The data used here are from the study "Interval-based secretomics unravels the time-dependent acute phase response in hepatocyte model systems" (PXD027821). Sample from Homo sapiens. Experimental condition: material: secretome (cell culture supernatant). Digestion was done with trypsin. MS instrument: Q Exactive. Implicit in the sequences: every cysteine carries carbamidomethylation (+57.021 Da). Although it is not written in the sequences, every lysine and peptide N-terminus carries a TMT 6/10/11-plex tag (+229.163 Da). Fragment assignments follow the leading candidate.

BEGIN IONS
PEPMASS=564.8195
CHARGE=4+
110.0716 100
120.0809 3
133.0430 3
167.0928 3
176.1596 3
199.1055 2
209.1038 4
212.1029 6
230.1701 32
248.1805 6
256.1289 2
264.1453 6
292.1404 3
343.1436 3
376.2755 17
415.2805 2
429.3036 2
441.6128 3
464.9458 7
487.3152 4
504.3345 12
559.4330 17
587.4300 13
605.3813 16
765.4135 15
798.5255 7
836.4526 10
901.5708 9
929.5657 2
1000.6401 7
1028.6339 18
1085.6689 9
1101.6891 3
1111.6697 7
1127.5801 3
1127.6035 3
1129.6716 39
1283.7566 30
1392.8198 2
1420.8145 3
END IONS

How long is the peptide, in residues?
Residue count: 14.

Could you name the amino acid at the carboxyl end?
Lysine, written K.

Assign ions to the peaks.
[(376.2755, "y1"), (504.3345, "y2"), (605.3813, "y3"), (765.4135, "y4"), (836.4526, "y5"), (1127.5801, "y8"), (587.4300, "b1"), (798.5255, "b3"), (929.5657, "b4"), (1028.6339, "b5"), (1129.6716, "b6"), (1283.7566, "b8"), (1420.8145, "b9"), (1111.6697, "b6-H2O"), (559.4330, "a1"), (901.5708, "a4"), (1000.6401, "a5"), (1101.6891, "a6"), (1392.8198, "a9"), (209.1038, "HA internal"), (212.1029, "PN internal"), (256.1289, "TPG internal"), (292.1404, "PGH internal"), (343.1436, "PNM internal"), (110.0716, "immonium H"), (133.0430, "immonium C(cam)"), (230.1701, "intact tag")]

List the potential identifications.
KPNMVTPGHACTQK (0.99)

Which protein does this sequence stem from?
Fructose-bisphosphate aldolase A (ALDOA, P04075), residues 230 to 243.

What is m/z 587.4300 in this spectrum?
You are looking at b1 at m/z 587.4300, which corresponds to the first residue (K), charge 1+.

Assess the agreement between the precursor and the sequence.
+0.1 ppm, based on a calculated m/z of 564.8195.

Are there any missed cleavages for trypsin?
None were missed.